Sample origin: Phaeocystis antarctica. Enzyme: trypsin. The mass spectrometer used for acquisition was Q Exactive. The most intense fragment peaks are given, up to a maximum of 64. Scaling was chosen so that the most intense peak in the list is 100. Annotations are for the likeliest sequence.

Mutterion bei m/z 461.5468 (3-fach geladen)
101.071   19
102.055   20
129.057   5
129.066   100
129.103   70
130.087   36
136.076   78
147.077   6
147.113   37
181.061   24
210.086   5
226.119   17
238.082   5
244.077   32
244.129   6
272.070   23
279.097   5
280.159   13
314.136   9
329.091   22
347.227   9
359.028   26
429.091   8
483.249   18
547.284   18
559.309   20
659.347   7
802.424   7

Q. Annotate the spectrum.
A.
101.071: int(GA-CO)
102.055: a1
129.066: int(GA)
129.103: y1-H2O
130.087: y1-NH3
136.076: imm(Y)
147.113: y1
244.129: int(DK)
272.070: b2-H2O
279.097: int(YD)
280.159: y5 2+
314.136: int(PDT)
329.091: b3-H2O
347.227: y3
483.249: y8 2+
547.284: y10 2+
559.309: y5
802.424: y7

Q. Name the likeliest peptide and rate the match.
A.
1. EC[+57.0215]GAYDKPDTVK: confident

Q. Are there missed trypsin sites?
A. No missed cleavages.

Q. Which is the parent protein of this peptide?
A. 40S ribosomal protein S15 (PANT1444_LOCUS14002, A0A7S0HRP4), residues 87 to 98.

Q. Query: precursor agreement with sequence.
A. Since the calculated m/z is 461.5467, the error works out to +0.1 ppm.